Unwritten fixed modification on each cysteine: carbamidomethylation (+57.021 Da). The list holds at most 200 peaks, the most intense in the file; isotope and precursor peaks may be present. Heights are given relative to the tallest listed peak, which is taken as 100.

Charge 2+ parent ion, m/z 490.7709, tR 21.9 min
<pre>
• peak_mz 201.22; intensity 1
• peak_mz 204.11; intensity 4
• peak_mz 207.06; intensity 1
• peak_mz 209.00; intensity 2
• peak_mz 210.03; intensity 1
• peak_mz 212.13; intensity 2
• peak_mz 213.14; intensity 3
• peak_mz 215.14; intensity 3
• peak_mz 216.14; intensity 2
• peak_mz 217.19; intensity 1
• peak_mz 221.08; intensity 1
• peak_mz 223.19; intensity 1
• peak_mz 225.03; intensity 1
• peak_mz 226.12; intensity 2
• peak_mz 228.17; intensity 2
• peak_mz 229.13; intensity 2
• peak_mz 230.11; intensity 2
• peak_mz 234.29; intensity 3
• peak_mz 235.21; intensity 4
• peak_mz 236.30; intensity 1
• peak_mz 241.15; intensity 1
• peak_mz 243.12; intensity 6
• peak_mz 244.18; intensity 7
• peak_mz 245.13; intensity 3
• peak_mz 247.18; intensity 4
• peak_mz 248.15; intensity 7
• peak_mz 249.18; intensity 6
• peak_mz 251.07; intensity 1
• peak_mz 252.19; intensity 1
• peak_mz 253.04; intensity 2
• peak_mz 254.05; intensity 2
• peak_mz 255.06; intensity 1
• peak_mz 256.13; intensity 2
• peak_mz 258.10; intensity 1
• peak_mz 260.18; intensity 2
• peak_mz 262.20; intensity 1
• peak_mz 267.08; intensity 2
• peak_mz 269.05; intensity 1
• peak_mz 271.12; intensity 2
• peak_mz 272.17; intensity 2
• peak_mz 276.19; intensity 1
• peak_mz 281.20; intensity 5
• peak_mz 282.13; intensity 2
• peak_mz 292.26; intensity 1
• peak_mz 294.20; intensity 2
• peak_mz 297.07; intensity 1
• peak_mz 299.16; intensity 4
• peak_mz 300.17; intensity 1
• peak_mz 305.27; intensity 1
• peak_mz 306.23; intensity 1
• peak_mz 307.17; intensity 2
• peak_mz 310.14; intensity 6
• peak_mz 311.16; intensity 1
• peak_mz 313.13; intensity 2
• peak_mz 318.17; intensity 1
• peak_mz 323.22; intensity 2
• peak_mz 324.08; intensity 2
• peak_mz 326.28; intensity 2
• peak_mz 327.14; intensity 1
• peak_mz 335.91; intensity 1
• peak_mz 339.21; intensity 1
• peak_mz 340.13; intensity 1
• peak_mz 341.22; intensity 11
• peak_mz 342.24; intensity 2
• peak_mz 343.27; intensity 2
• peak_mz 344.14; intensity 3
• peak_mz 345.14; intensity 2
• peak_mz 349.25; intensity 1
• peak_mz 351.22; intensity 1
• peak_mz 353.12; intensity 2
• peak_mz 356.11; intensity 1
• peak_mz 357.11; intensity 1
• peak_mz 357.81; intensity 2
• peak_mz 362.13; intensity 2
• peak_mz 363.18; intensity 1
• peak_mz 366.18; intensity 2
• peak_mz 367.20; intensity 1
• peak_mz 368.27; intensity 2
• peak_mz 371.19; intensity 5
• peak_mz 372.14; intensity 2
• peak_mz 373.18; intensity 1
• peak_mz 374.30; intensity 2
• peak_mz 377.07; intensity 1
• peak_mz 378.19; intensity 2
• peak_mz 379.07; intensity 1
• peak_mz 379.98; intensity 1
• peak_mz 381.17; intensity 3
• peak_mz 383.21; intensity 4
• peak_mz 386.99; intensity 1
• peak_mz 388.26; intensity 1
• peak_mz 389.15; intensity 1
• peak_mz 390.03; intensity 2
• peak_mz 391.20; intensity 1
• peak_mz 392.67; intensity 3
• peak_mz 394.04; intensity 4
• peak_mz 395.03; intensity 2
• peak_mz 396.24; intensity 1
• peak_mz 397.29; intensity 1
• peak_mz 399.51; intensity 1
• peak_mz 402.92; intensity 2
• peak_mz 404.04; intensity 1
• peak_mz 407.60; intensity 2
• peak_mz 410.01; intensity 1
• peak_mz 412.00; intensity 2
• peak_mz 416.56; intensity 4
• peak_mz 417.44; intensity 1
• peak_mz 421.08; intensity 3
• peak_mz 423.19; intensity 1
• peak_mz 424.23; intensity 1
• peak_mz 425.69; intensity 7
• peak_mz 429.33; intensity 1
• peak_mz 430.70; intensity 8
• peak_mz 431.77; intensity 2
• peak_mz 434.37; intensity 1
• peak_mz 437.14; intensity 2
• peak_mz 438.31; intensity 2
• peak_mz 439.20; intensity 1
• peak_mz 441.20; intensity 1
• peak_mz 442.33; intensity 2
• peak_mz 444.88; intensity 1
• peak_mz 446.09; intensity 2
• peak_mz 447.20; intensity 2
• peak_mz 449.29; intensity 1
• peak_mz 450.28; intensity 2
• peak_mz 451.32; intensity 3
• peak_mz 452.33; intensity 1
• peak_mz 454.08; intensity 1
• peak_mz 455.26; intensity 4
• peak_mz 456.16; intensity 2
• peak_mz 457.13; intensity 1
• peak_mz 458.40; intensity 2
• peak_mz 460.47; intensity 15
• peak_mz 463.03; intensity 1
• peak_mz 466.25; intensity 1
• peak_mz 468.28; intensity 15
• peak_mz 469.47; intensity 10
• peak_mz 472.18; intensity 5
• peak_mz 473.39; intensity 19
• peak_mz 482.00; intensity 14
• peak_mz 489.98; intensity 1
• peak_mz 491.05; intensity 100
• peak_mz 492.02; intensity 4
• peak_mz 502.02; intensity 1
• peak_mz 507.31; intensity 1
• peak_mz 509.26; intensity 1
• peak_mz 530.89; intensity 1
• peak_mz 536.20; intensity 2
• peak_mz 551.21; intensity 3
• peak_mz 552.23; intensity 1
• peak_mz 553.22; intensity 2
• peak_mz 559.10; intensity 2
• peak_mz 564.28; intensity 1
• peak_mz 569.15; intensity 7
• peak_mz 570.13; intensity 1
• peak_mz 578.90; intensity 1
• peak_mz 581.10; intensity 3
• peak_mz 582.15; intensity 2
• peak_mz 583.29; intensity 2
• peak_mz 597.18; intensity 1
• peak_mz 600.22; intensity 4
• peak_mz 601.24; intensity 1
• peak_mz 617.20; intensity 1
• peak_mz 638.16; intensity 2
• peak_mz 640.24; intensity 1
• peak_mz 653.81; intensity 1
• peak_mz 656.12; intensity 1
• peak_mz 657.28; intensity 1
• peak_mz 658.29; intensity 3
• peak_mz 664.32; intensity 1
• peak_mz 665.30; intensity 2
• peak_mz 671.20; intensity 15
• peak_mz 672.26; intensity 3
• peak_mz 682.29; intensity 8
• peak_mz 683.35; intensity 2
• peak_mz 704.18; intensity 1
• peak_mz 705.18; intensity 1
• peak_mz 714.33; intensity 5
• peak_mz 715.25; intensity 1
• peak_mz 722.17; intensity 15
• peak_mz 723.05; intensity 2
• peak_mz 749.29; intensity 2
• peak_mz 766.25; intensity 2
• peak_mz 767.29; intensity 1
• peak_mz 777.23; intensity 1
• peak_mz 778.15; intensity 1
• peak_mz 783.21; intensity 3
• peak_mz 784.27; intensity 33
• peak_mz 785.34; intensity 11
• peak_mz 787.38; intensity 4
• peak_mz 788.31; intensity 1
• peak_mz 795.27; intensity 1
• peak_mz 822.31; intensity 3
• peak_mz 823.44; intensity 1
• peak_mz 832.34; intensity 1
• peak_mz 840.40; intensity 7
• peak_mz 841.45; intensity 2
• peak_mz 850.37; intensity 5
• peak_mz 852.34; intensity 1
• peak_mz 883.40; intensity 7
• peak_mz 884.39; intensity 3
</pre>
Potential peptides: {"PVLAQMHGK": 0.99}
PTMs: none
Molecular formula: C43H73N13O11S
Identified fragments: y2 = 204.11; b3 = 310.14; y3 = 341.22; b4 = 381.17; y7²⁺ = 392.67; y4 = 472.18; p-H2O²⁺ = 482.00; b5 = 509.26; y5 = 600.22; y5 iso1 = 601.24; b6 = 640.24; y6 = 671.20; y6 iso1 = 672.26; y7 = 784.27; y7 iso1 = 785.34; y8 = 883.40; y8 iso1 = 884.39

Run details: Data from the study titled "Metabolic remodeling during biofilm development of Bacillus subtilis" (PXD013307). Sample origin: Bacillus subtilis subsp. subtilis NCIB 3610 = ATCC 6051 = DSM 10. Sample details: strain: NCIB 3610; material: pellicle biofilm cells; time: 32 h. Digestion protease: trypsin. The technique used to fragment the peptides was HCD. Expect fragment mass errors of up to 0.5 m/z.